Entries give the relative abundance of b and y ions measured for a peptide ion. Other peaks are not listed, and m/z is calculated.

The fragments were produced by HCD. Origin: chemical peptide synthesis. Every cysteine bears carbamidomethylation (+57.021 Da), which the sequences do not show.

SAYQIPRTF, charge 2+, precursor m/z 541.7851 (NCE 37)
- 159.0764[100] = b2
- 166.0863[100] = y1
- 260.6476[20] = y4++
- 267.1339[10] = y2
- 322.1397[90] = b3
- 423.2350[50] = y3
- 450.1983[40] = b4
- 520.2878[1000] = y4
- 563.2824[10] = b5
- 633.3719[550] = y5
- 761.4304[390] = y6
- 924.4938[240] = y7
- 995.5309[10] = y8

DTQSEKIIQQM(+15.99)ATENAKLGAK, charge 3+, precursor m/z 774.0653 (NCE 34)
- 147.1128[516] = y1
- 217.0819[468] = b2
- 218.1499[177] = y2
- 275.1714[677] = y3
- 345.1405[274] = b3
- 388.2554[758] = y4
- 432.1725[177] = b4
- 466.2640[129] = y9++
- 501.7826[161] = y10++
- 516.3504[403] = y5
- 522.2720[145] = b9++
- 561.2151[242] = b5
- 575.3002[145] = y11++
- 586.3013[339] = b10++
- 587.3875[371] = y6
- 689.3101[177] = b6
- 695.3376[113] = b12++
- 701.4304[500] = y7
- 802.3941[936] = b7
- 830.4730[709] = y8
- 880.4904[145] = y16++
- 915.4782[597] = b8
- 931.5208[1000] = y9
- 988.5277[210] = y18++
- 1002.5579[791] = y10
- 1043.5367[371] = b9
- 1149.5933[161] = y11
- 1277.6519[145] = y12

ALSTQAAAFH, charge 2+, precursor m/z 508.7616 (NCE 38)
- 156.0768[1000] = y1
- 185.1284[340] = b2
- 272.1605[50] = b3
- 303.1452[420] = y2
- 373.1850[20] = y7++
- 374.1823[200] = y3
- 445.2194[180] = y4
- 516.2565[200] = y5
- 644.3151[40] = y6
- 745.3628[40] = y7
- 832.3948[70] = y8